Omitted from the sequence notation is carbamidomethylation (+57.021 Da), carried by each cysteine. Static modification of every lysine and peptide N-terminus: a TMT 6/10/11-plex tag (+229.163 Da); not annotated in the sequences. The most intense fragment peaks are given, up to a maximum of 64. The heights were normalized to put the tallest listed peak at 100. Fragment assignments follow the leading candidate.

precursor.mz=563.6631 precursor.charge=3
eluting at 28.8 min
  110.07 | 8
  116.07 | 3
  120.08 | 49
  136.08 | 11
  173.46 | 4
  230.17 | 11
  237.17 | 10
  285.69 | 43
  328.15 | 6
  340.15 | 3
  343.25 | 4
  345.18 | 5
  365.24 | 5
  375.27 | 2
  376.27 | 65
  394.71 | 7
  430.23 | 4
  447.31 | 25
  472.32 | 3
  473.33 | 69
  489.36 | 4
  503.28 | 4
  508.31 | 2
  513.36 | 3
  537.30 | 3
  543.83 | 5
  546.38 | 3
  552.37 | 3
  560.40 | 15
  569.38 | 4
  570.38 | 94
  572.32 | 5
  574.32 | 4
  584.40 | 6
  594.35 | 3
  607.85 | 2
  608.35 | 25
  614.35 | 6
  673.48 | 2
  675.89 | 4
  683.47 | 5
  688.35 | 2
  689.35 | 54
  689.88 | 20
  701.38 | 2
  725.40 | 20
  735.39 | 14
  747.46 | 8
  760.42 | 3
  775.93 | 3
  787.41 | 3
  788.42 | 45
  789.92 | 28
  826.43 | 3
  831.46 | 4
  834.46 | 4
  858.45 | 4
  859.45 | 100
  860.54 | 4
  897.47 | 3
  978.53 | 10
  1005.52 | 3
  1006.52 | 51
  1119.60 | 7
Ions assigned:
120.08,immonium F
230.17,tag ion
237.17,y2(2+)
285.69,y3(2+)
343.25,b1
376.27,y1
473.33,y2
503.28,b2
552.37,y3-18
570.38,y3
574.32,b3
683.47,y4
689.35,b4
760.42,a5
788.42,b5
831.46,a6
859.45,b6
978.53,a7
1006.52,b7
1119.60,b8
Rank 1: LCADVAFLPPK
P(correct): 99%
PTMs: only the fixed ones
Elemental formula: C73[13C]8H131N15[15N]2O19S
Theoretical neutral mass: 1687.9737 Da
Precursor mass error: -3.7 ppm
Matched intensity: 68%
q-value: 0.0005
Source protein: Endoplasmic reticulum lectin (CTHT_0000800, G0RYW4)
Position in protein: 304-314
Species: Chaetomium thermophilum
Neutral mass: 1687.967 Da

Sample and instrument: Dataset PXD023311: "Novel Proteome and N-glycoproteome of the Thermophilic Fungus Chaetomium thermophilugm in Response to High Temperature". Source species: Thermochaetoides thermophila. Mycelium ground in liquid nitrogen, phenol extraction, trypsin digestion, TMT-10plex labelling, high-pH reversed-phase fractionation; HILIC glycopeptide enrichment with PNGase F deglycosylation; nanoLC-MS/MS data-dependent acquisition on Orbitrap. Conditions of this sample: strain: CGMCC 3.17990; material: mycelium; medium: CCM medium; time: 3 days growth; temperature: 30, 50 and 55 °C mixed in one TMT set; fraction: 16. Digest: trypsin. The measurements used Q Exactive Plus as the mass spectrometer and HCD for fragmentation.